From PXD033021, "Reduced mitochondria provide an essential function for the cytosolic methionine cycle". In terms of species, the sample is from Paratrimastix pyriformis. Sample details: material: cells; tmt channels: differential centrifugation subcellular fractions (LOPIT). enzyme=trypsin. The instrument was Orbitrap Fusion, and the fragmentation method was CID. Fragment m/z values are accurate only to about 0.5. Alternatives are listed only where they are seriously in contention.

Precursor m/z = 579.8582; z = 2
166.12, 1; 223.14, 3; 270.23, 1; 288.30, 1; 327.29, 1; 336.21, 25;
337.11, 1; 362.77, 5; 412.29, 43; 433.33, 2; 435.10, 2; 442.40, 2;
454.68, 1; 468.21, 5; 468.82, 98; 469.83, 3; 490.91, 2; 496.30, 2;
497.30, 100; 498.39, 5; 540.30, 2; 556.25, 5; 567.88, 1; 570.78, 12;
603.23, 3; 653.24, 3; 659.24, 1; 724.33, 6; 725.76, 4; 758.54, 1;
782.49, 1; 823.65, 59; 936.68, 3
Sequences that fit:
#1 [TMT6plex]-LVNPAVIGF, 99%
PTMs: a TMT 6/10/11-plex tag on the N-terminus
Chemical formula: C53[13C]4H92N11[15N]O13
Calculated mass: 1157.7011 Da
Mass error: +0.6 ppm
Explained intensity: 30%
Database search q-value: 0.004
Source protein: Clathrin heavy chain (PAPYR_10260, A0ABQ8U846)
Position in protein: 18-26
Precursor neutral mass: 1157.702 Da
Residues whose order the peaks leave open: L1-N3
Explained peaks: 166.12 (y1), 223.14 (y2), 336.21 (y3), 556.25 (b3), 570.78 (precursor-H2O^2), 603.23 (y6), 653.24 (b4), 724.33 (b5), 823.65 (b6), 936.68 (b7)